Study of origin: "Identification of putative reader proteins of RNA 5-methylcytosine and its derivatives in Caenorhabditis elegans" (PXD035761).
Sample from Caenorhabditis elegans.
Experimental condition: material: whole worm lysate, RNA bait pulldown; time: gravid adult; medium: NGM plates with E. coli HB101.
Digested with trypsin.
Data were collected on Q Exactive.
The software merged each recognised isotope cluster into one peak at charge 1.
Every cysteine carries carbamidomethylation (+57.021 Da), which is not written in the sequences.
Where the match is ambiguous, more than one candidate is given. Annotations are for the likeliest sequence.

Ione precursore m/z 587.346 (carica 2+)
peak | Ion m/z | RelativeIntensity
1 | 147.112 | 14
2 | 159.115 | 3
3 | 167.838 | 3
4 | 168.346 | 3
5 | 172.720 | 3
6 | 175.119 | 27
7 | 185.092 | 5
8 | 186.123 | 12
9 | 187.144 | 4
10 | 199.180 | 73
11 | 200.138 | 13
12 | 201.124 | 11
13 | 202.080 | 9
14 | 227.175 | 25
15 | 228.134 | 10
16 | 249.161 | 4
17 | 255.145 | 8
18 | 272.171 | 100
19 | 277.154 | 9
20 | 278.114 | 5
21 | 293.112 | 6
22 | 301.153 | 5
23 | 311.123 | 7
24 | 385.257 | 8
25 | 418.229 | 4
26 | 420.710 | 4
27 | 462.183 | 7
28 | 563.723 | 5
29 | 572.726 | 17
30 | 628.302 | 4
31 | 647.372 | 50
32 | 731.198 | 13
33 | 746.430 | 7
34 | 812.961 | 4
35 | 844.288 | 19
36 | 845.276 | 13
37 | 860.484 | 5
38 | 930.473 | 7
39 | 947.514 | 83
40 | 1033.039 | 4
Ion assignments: 147.11 [y1]; 647.37 [y7]; 860.48 [y9]; 947.51 [y10]; 227.18 [b2]; 199.18 [a2]; 201.12 [internal-IS]; 202.08 [internal-SN]; 228.13 [internal-VGA]; 301.15 [internal-SNV]
Proposed peptide: IISNVGASALTK 0.90
Matched intensity: 46%
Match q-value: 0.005
Protein match: DRIM domain-containing protein (utp-20, Q19545)
Position in protein: 2375-2386
Protein's organism: Caenorhabditis elegans
Order not shown by the fragments: N4-V5, G6-T11